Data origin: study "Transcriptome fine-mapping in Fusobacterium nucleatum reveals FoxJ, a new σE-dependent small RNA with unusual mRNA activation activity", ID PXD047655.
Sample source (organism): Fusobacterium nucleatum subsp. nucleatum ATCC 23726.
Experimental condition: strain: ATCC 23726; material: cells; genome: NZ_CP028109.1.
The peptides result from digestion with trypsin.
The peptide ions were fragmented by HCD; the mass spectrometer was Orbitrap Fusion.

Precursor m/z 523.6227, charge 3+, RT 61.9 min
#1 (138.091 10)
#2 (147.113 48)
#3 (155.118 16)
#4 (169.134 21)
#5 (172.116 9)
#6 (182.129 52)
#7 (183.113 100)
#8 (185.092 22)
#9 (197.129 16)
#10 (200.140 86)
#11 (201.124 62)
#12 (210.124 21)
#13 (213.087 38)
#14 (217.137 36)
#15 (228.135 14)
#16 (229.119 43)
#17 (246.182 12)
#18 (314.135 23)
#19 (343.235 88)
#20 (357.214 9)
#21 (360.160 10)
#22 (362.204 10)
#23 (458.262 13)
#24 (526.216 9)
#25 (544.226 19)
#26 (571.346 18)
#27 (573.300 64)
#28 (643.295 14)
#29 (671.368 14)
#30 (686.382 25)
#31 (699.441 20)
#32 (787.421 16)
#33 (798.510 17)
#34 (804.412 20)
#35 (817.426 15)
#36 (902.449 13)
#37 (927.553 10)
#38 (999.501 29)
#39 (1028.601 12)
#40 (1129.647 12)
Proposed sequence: QVPDTTEVKIDPVK
How sure: 99%
Molecular formula: C69H117N17O24
Cleavages seen: 11 of 13
Protein: Electron transfer flavoprotein domain protein (etfB, D5RDU8)
Protein positions: 9-22
Taxon: Fusobacterium nucleatum
Observed mass: 1567.846 Da
Order taken from the database: Q1-V2, P3-D4
Peaks accounted for:
#1 (138.091 10) (?)
#2 (147.113 48) (y1)
#3 (155.118 16) (?)
#4 (169.134 21) (?)
#5 (172.116 9) (?)
#6 (182.129 52) (?)
#7 (183.113 100) (?)
#8 (185.092 22) (?)
#9 (197.129 16) (?)
#10 (200.140 86) (a2)
#11 (201.124 62) (?)
#12 (210.124 21) (b2-H2O)
#13 (213.087 38) (?)
#14 (217.137 36) (?)
#15 (228.135 14) (b2)
#16 (229.119 43) (?)
#17 (246.182 12) (y2)
#18 (314.135 23) (PDT internal)
#19 (343.235 88) (y3)
#20 (357.214 9) (EVK internal)
#21 (360.160 10) (?)
#22 (362.204 10) (?)
#23 (458.262 13) (y4)
#24 (526.216 9) (?)
#25 (544.226 19) (PDTTE internal)
#26 (571.346 18) (y5)
#27 (573.300 64) (?)
#28 (643.295 14) (PDTTEV internal)
#29 (671.368 14) (y12++)
#30 (686.382 25) (?)
#31 (699.441 20) (y6)
#32 (787.421 16) (?)
#33 (798.510 17) (y7)
#34 (804.412 20) (?)
#35 (817.426 15) (?)
#36 (902.449 13) (?)
#37 (927.553 10) (y8)
#38 (999.501 29) (?)
#39 (1028.601 12) (y9)
#40 (1129.647 12) (y10)